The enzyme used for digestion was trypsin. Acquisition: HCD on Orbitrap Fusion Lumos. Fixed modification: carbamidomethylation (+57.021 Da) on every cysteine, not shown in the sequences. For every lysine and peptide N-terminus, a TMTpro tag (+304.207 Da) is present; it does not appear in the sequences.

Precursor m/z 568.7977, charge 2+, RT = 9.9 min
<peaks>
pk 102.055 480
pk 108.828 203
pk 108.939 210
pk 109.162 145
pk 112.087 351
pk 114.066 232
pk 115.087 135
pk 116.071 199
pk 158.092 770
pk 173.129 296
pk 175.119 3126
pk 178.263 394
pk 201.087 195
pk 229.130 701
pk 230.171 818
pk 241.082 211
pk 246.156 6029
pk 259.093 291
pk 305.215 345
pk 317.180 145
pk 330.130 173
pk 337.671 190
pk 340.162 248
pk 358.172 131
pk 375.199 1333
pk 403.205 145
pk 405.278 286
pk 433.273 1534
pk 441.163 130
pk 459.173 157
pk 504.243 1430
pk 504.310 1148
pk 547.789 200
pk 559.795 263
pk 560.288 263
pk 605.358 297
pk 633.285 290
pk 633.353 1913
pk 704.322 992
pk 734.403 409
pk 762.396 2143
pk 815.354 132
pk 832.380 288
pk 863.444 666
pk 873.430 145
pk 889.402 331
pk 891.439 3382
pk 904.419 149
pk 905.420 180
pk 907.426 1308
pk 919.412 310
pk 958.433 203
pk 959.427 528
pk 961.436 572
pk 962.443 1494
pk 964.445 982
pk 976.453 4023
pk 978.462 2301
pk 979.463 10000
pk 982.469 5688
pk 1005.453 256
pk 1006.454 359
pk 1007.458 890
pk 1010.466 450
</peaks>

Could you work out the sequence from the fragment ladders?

The precursor sits at m/z 568.7977 with charge 2+, so the neutral mass is 1135.581 Da.

y series, read from the C-terminus, beginning at water plus a proton (19.018):
y1 175.119: +156.101 = R
y2 246.156: +71.037 = A
y3 375.199: +129.043 = E
y4 504.243: +129.044 = E
y5 633.285: +129.042 = E
y6 704.322: +71.037 = A
Step from the last y ion to MH+: 432.27 = Q with the terminal +304.21

Reading the b ions from the N-terminus, with a proton (1.007) as the start:
b1 433.273: +432.266 = Q with the terminal +304.21
b2 504.310: +71.037 = A
b3 633.353: +129.043 = E
b4 762.396: +129.043 = E
b5 891.439: +129.043 = E
Interval from the last b ion to the full peptide (MH+ less H2O): 227.14 = possibly A + R, or L/I + N, or Q + V

The peptide matched here is QAEEEAR; its mass is calculated as 1135.579 Da.

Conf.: very high
Peak assignments:
y1 +R 175.119
y2 +A 246.156
y3 +E 375.199
y4 +E 504.243
y5 +E 633.285
y6 +A 704.322
b1 +Q 433.273
b2 +A 504.310
b3 +E 633.353
b4 +E 762.396
b5 +E 891.439
y1-NH3 158.092
y2-NH3 229.130
y3-NH3 358.172
b5-H2O 873.430
a1 405.278
a3 605.358
a4 734.403
a5 863.444
p-H2O 2+ 559.795
p-NH3 2+ 560.288
int(AE) 201.087
int(EE-H2O) 241.082
int(EE) 259.093
int(AEE) 330.130
int(AEEE) 459.173
imm E 102.055
imm R-NH3 112.087
whole tag 305.215